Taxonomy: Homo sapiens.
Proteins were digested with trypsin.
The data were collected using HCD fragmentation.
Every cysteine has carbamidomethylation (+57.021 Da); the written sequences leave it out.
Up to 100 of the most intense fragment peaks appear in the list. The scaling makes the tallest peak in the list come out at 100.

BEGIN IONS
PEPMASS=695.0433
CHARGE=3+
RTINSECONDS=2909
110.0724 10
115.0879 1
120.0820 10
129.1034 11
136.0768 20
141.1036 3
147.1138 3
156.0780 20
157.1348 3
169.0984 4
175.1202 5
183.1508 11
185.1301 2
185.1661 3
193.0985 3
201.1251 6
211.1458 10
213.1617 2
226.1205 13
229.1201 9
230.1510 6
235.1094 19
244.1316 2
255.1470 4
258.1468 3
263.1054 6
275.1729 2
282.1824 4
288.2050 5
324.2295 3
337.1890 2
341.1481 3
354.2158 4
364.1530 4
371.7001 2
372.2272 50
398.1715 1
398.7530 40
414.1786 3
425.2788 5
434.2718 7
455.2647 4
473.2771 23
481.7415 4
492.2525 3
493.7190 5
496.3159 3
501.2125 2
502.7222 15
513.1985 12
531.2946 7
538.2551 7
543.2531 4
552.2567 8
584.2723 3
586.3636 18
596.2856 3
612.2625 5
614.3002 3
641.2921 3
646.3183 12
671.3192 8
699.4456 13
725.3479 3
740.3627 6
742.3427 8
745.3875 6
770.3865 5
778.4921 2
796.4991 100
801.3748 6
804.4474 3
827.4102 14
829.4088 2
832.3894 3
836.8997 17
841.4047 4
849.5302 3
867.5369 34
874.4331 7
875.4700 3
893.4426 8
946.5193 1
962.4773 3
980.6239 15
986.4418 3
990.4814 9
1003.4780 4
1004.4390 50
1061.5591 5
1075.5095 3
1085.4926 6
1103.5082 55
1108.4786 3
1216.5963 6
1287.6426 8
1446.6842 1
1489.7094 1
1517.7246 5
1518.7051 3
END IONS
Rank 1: N(deam)FTKPQDGDVIAPLITPQK - 99%
Chemical formula: C94H151N23O30; Calculated mass: 2082.0997 Da; Matched intensity: 69%; Backbone bonds with an ion: 14 of 18; Observed mass: 2082.108 Da
Interpreted peaks: y7 at 796.50, b10 at 1103.51, y3 at 372.23, b9 at 1004.44, y7++ at 398.75, y8 at 867.54, y4 at 473.28, a2 at 235.11, y5 at 586.36, y9 at 980.62, b9++ at 502.72, y6 at 699.45, int(PQ) at 226.12, int(PQDGD) at 513.20, y1-H2O at 129.10, int(PL-CO) at 183.15, int(PL) at 211.15, immonium F at 120.08, b10++ at 552.26, b12 at 1287.64, y8++ at 434.27, b10-H2O at 1085.49, int(TK) at 230.15, b2 at 263.11, b11 at 1216.60, int(PLIT) at 425.28, b9-H2O++ at 493.72, b3 at 364.15, int(AP) at 169.10, b10-H2O++ at 543.25, y4-H2O at 455.26, y3-H2O at 354.22, int(IAP) at 282.18, int(PLI) at 324.23, b4 at 492.25, b7 at 832.39, y1 at 147.11, y2-NH3 at 258.15, int(PQD) at 341.15, int(AP-CO) at 141.10, a10 at 1075.51, y8-H2O at 849.53, int(VI-CO) at 185.17, int(IA-CO) at 157.13, int(VI) at 213.16, y7-H2O at 778.49, int(IA) at 185.13, y2 at 275.17, int(PQDG) at 398.17